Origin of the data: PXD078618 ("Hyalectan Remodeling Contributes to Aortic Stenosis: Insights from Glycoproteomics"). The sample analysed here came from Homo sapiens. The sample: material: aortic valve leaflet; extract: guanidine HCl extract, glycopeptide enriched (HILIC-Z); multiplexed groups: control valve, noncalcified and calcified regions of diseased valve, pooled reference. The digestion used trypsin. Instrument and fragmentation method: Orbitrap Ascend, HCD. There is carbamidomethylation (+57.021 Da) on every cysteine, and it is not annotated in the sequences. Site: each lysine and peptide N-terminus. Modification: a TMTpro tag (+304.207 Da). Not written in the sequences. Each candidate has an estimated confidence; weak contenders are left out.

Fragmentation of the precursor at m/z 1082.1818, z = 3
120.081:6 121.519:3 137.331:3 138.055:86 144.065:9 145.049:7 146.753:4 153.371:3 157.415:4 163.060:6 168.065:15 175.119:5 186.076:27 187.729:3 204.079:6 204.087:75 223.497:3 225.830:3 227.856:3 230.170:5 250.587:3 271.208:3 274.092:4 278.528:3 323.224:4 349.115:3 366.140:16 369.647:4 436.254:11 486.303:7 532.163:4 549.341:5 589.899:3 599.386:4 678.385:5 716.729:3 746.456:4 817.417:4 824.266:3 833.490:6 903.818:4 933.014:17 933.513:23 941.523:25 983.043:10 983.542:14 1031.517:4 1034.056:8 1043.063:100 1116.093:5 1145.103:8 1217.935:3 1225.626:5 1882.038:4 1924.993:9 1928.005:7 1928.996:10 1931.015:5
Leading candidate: MIEN[+1362.4808]GSLSFLPTLR
Confidence: 90%
Mods: an N-glycan of composition HexNAc2Hex5Fuc1 on N4
Elemental formula: C130[13C]7H227N21[15N]2O63S
Error: +2.3 ppm
Intensity explained: 67%
Assigned peaks: 1043.063 is Y1++; 138.055 is HexNAc fragment; 204.087 is HexNAc; 186.076 is HexNAc-H2O; 941.523 is Y0++; 366.140 is HexHexNAc; 168.065 is HexNAc-2H2O; 436.254 is b1; 144.065 is HexNAc fragment; 486.303 is y4; 120.081 is Imm-F; 833.490 is y7; 549.341 is b2; 175.119 is y1; 1225.626 is Y3++; 1116.093 is Y1+Fuc++; 678.385 is b3; 746.456 is y6; 599.386 is y5; 817.417 is Y3+++; 1882.038 is Y0